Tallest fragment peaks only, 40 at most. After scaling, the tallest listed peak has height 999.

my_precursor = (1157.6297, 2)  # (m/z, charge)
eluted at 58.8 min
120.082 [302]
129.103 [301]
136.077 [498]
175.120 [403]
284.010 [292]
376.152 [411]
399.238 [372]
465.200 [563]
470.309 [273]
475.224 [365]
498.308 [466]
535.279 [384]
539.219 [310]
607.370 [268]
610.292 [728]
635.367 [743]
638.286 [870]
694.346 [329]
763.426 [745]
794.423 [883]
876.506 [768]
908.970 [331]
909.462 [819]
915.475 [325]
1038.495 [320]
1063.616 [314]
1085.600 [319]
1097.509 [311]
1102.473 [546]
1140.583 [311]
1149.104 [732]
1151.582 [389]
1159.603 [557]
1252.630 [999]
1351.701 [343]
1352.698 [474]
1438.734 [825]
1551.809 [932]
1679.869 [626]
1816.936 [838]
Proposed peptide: GKNVVHQLSVTLEDLYNGVTK (prob. 99%)
Elemental formula: C102H168N28O33
Calculated mass: 2313.2329 Da
Error: +5.2 ppm
Bonds covered: 11 of 20
Protein: DnaJ homolog subfamily A member 4 (DNAJA4, Q8WW22)
Species: Homo sapiens
Neutral mass: 2313.245 Da
Annotated peaks:
120.082 [302] ?
129.103 [301] ?
136.077 [498] immonium Y
175.120 [403] ?
284.010 [292] ?
376.152 [411] ?
399.238 [372] b4
465.200 [563] ?
470.309 [273] a5
475.224 [365] ?
498.308 [466] b5
535.279 [384] ?
539.219 [310] ?
607.370 [268] ?
610.292 [728] ?
635.367 [743] b6
638.286 [870] ?
694.346 [329] ?
763.426 [745] b7
794.423 [883] y7
876.506 [768] b8
908.970 [331] y16²⁺
909.462 [819] y8
915.475 [325] ?
1038.495 [320] y9
1063.616 [314] ?
1085.600 [319] ?
1097.509 [311] ?
1102.473 [546] ?
1140.583 [311] ?
1149.104 [732] prec-NH3²⁺
1151.582 [389] y10
1159.603 [557] ?
1252.630 [999] y11
1351.701 [343] y12
1352.698 [474] y12 M+1
1438.734 [825] y13
1551.809 [932] y14
1679.869 [626] y15
1816.936 [838] y16

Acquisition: The biological source of the sample is Homo sapiens. Proteolytic enzyme: trypsin. The fragments were produced by HCD.